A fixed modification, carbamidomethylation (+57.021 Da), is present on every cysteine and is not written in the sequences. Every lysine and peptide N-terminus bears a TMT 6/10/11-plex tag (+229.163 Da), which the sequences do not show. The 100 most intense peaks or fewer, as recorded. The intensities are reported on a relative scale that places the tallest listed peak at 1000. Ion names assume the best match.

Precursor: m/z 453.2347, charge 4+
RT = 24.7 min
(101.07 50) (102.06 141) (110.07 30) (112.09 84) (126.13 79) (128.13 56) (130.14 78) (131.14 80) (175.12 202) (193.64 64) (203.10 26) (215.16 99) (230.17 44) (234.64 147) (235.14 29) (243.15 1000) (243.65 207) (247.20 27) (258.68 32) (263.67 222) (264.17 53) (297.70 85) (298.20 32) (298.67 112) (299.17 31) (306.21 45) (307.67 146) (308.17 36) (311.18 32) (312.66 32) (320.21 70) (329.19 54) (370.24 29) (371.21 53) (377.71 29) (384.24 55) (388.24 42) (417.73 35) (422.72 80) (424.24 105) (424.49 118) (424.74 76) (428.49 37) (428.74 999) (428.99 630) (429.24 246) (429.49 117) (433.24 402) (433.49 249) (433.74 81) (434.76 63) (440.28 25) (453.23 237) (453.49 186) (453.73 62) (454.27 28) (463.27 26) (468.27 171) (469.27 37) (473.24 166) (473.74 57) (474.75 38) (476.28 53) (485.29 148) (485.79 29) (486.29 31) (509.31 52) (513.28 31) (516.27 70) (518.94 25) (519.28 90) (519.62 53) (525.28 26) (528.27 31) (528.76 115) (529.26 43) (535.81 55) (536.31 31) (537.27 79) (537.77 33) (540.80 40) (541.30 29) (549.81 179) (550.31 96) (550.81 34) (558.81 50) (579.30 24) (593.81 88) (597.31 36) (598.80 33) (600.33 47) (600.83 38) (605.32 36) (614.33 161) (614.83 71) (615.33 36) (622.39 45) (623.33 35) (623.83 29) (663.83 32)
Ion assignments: imm Q at 101.07; imm E at 102.06; imm R-NH3 at 112.09; reporter at 126.13; reporter at 128.13; reporter at 130.14; reporter at 131.14; y(1) at 175.12; b(1)^2 at 193.64; internal TT at 203.10; tag ion at 230.17; y(4)-NH3^2 at 234.64; y(4)-NH3^2+i at 235.14; y(4)^2 at 243.15; y(4)^2+i at 243.65; b(3)-H3PO4^2 at 263.67; b(3)-H3PO4^2+i at 264.17; y(5)-H2O^2 at 298.67; y(5)-H2O^2+i at 299.17; y(5)^2 at 307.67; y(5)^2+i at 308.17; internal PGR at 311.18; b(3)^2 at 312.66; b(4)-H3PO4^2 at 320.21; y(3)-NH3 at 371.21; b(5)-H3PO4^2 at 384.24; y(3) at 388.24; y(7)^2 at 422.72; p-H3PO4^4 at 428.74; p-H3PO4^4+i at 428.99; p-H3PO4^4+2i at 429.24; p-H3PO4^4+3i at 429.49; b(6)-H3PO4^2 at 434.76; b(2)-NH3 at 440.28; p^4 at 453.23; p^4+i at 453.49; p^4+2i at 453.73; y(4)-NH3 at 468.27; y(4)-NH3+i at 469.27; y(8)^2 at 473.24; y(8)^2+i at 473.74; y(4) at 485.29; y(4)+i at 486.29; b(7)-H2O^2 at 525.28; y(9)-H2O^2 at 528.27; y(9)-NH3^2 at 528.76; y(9)-NH3^2+i at 529.26; y(9)^2 at 537.27; y(9)^2+i at 537.77; b(8)-H3PO4^2 at 549.81; b(8)-H3PO4^2+i at 550.31; b(8)-H3PO4^2+2i at 550.81; y(10)^2 at 593.81; y(5)-NH3 at 597.31; b(8)^2 at 598.80; y(5) at 614.33; y(5)+i at 615.33
Leading candidate: RAS(ph)LQTTEEPGRR, confident
Formula: C68[13C]4H126N24[15N]O27P | Monoisotopic mass: 1808.9097 Da | Matched intensity: 74% | Bond coverage: 9 of 12 | Organism: Mus musculus | Observed mass: 1808.910 Da

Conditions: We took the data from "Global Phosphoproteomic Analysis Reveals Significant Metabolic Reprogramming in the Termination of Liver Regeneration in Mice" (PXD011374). Source organism: Mus musculus. Experimental condition: material: liver; extract: phosphopeptides (IMAC enrichment). Proteins were cut into peptides with trypsin. Instrument: Q Exactive Plus (fragmentation by HCD).